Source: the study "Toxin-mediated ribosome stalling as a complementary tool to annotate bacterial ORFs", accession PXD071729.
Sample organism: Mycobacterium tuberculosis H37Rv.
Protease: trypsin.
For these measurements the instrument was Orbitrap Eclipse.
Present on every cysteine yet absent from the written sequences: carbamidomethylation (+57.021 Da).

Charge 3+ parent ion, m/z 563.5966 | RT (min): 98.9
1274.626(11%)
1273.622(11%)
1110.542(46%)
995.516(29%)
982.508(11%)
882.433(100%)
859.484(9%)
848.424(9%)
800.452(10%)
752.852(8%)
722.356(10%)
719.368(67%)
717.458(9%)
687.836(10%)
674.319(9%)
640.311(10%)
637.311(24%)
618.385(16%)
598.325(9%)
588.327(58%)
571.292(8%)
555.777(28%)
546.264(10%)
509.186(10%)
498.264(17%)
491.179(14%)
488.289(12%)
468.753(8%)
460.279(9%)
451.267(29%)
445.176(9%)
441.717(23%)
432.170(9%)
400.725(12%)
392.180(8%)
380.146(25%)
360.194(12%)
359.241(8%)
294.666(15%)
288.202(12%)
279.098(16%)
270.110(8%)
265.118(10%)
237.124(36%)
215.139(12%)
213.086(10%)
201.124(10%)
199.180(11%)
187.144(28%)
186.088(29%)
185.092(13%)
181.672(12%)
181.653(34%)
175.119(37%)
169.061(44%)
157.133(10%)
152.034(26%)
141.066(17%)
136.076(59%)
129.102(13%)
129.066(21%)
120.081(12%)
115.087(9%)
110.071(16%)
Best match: GQETYDIYMHYLR, secure, 99%
Molecular formula: C76H109N19O23S; Calculated mass: 1687.7664 Da; Mass error: +0.9 ppm; Intensity explained: 64%; Bonds covered: 11 of 12; Protein's organism: Mycobacterium tuberculosis; Precursor neutral mass: 1687.768 Da
Peak identities:
immonium H	110.071
immonium Y	136.076
b2-NH3	169.061
y1	175.119
b2	186.088
internal TY-CO	237.124
internal TY	265.118
internal YD	279.098
y2	288.202
y4²⁺	294.666
internal TYD	380.146
internal YDI	392.180
internal YMH	432.170
y6²⁺	441.717
y3	451.267
y7²⁺	498.264
internal ETYD	509.186
y8²⁺	555.777
y4-NH3	571.292
y4	588.327
y9²⁺	637.311
y10²⁺	687.836
y5	719.368
y6	882.433
y7	995.516
y8	1110.542
y9	1273.622
y9 iso1	1274.626